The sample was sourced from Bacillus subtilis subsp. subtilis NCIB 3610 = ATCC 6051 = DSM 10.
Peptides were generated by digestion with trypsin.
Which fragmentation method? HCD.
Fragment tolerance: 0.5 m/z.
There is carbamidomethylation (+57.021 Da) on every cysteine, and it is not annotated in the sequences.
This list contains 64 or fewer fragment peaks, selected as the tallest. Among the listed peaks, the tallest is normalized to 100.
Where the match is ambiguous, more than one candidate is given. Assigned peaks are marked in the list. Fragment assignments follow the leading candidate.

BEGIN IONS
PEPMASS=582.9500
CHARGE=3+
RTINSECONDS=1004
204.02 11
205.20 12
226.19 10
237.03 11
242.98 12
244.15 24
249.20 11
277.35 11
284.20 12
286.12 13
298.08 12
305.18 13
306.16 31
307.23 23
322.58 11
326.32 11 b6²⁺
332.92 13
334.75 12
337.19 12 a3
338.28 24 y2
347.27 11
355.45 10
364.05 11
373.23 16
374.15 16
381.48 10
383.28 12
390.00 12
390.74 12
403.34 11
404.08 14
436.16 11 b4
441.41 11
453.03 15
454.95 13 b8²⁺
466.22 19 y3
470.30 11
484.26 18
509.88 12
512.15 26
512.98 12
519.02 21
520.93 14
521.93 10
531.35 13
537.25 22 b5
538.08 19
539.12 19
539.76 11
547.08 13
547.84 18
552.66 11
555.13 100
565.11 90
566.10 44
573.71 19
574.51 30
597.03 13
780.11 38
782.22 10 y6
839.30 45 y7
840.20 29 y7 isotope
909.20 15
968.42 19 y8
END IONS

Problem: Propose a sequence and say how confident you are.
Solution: KHVATNQEGGQMQYR
Conf.: confident, 99%
Alternative assignments: -

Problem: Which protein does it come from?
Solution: Catalase X (katX, P94377), residues 393 to 407.

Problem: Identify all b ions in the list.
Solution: b4, b5, b6 and b8.